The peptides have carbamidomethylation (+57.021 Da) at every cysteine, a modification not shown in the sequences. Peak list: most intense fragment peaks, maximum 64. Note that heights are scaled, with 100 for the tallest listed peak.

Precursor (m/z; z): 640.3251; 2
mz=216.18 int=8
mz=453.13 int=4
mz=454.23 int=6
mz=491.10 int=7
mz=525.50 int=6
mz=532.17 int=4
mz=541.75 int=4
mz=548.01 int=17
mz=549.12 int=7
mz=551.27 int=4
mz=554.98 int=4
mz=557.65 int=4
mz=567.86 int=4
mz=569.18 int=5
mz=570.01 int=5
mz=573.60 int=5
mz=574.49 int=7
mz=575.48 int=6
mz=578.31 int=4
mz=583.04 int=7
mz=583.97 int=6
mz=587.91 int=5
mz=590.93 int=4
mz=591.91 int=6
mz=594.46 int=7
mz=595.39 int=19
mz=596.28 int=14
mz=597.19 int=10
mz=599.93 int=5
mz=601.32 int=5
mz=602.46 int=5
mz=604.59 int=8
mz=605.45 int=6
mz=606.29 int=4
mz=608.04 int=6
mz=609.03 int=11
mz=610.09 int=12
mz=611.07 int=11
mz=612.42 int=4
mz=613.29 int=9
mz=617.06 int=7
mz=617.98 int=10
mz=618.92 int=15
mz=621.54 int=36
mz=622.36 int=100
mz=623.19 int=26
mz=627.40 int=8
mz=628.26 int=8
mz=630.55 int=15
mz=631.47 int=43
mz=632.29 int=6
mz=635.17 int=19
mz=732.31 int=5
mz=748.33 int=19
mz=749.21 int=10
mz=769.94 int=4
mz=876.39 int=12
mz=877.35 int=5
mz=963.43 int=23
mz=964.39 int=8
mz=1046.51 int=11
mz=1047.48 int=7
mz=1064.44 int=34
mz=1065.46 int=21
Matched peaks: b2 (216.18) | y4 (491.10) | b5 (532.17) | precursor-H2O++ (631.47) | y6 (635.17) | b7 (732.31) | y7 (748.33) | y7 13C (749.21) | y8 (876.39) | y8 13C (877.35) | y9 (963.43) | y9 13C (964.39) | y10-H2O (1046.51) | y10 (1064.44) | y10 13C (1065.46)
Proposed sequence: SKTSQLSGGMQR
ID confidence: near certain, 99%
Other contenders: -
Mods: none; Monoisotopic mass: 1278.6350 Da; Precursor mass error: +0.5 ppm; Explained intensity: 31%; Bonds covered: 7 of 11; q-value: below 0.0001; Species: Mus musculus; Observed mass: 1278.636 Da

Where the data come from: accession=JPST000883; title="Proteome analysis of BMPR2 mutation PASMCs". The specimen is from Mus musculus. Sample details: material: pulmonary artery smooth muscle cells; genotype: BMPR2 mutant, PERK conditional knockout; treatment: hypoxia. Protein digestion was performed with trypsin. Instrument used: Orbitrap Fusion ETD. MS2 resolution: low (0.5 m/z tolerance).